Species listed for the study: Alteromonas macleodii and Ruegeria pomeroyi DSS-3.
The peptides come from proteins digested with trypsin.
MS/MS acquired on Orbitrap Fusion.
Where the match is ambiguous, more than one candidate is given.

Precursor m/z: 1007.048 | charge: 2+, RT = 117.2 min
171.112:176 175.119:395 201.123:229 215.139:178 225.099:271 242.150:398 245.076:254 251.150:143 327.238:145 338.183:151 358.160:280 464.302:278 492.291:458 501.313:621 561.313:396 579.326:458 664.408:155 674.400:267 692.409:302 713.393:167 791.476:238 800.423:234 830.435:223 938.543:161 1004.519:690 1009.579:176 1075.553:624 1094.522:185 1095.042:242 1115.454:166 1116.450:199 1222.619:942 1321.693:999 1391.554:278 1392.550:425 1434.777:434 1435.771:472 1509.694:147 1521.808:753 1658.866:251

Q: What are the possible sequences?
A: IGAIHSIVFAGFSPDALAAR
Assignment confidence: 99%
Other contenders: none found

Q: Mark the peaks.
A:
mz,ion
171.112,b(2)
175.119,y(1)
201.123,int. SI
225.099,int. HS
242.150,b(3)
251.150,int. IH
338.183,int. IHS
492.291,b(5)
501.313,y(5)
561.313,b(6)-H2O
579.326,b(6)
674.400,b(7)-H2O
692.409,b(7)
713.393,y(7)
791.476,b(8)
800.423,y(8)
938.543,b(9)
1004.519,y(10)
1009.579,b(10)
1075.553,y(11)
1222.619,y(12)
1321.693,y(13)
1434.777,y(14)
1435.771,y(14) isotope
1521.808,y(15)
1658.866,y(16)

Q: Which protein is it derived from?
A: Acetyl-coenzyme A synthetase (acs, Q5LSF5, Ruegeria pomeroyi), residues 161 to 180.

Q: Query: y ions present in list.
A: y1, y5, y7, y8, y10, y11, y12, y13, y14, y15 and y16.

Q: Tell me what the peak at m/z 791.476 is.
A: m/z 791.476 is assigned as b(8), that is, the first 8 residues (IGAIHSIV), charge 1+.

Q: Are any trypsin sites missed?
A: No site was missed.